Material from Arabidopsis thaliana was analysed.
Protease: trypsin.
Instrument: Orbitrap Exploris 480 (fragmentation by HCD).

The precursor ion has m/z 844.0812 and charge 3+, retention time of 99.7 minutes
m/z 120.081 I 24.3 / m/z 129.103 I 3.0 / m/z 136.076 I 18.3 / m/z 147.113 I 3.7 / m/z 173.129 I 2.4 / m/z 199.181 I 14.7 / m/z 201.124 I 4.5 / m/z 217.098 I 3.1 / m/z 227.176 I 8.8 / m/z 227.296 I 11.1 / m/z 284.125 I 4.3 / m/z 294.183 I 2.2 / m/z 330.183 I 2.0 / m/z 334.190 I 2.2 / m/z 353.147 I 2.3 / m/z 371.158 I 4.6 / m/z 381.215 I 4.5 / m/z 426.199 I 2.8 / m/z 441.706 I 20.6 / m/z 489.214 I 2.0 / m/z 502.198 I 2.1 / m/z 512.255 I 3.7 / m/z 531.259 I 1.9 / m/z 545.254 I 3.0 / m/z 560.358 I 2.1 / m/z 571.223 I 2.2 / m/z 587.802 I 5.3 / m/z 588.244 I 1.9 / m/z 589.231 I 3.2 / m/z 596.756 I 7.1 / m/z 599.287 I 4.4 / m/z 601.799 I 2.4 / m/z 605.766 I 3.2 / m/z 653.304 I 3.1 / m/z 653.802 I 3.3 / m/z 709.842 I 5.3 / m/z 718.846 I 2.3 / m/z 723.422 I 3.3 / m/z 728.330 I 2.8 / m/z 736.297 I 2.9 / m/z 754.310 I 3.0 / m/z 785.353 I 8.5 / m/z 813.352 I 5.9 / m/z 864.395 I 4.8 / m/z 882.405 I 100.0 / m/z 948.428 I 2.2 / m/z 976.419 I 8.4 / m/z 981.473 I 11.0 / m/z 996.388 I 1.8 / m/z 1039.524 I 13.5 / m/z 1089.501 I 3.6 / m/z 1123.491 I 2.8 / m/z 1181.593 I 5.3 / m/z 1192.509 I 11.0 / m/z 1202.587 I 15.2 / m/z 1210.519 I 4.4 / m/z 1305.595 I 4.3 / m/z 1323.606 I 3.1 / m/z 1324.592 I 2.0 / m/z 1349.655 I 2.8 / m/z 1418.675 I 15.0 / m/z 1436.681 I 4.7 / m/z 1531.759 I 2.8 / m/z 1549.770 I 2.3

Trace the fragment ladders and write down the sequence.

Precursor m/z = 844.0812, charge = 3+, neutral mass = 2529.222 Da.

y series, read from the C-terminus, starting from water plus a proton (19.018):
y1 147.113: +128.095 = K
y2 294.183: +147.070 = F
y3 381.215: +87.032 = S
y4 512.255: +131.040 = M
y5 599.287: +87.032 = S
y6 728.330: +129.043 = E
y7 785.353: +57.023 = G
y8 882.405: +97.052 = P
y9 981.473: +99.068 = V
y11 1181.593: +200.120 = a gap consistent with L/I + S, or T + V
Remaining mass between the last y ion and MH+: 1348.64 = an unread stretch

b ladder, starting at 1.007 for a proton, read from the N-terminus:
b2 227.176: +226.169 = possibly L/I + L/I
b? 560.358: +333.182 = an unread stretch
b? 723.422: +163.064 = Y
b? 1039.524: +316.102 = an unread stretch
b? 1202.587: +163.063 = Y
b? 1349.655: +147.068 = F
b? 1436.681: +87.026 = S
b? 1549.770: +113.089 = L/I

Combined: [226.169 Da][333.182 Da]Y[316.102 Da]YFSLVPGESMSFK. These steps give only the mass of each gap. Read L as L or I.

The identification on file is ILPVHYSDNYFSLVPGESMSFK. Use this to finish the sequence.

IL weighs 226.168, for the gap of 226.169.
PVH weighs 333.180, for the gap of 333.182.
SDN weighs 316.102, for the gap of 316.102.
Total: 2529.225 Da calculated, 2529.222 Da from the precursor.

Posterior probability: 0.99
Ions assigned: Imm-F 120.08; y1-H2O 129.10; Imm-Y 136.08; y1 147.11; SL-CO internal 173.13; a2 199.18; SL internal 201.12; b2 227.18; PGE internal 284.13; y2 294.18; PVH internal 334.19; PGES internal 371.16; y3 381.22; y8++ 441.71; PGESM internal 502.20; y4 512.26; b5 560.36; PGESMS internal 589.23; y5 599.29; b10++ 601.80; b12-H2O++ 709.84; b12++ 718.85; b6 723.42; y6 728.33; y7 785.35; y8-H2O 864.40; y8 882.41; y9 981.47; b9 1039.52; y11 1181.59; b10 1202.59; b11 1349.66; b12-H2O 1418.68; b12 1436.68; b13-H2O 1531.76; b13 1549.77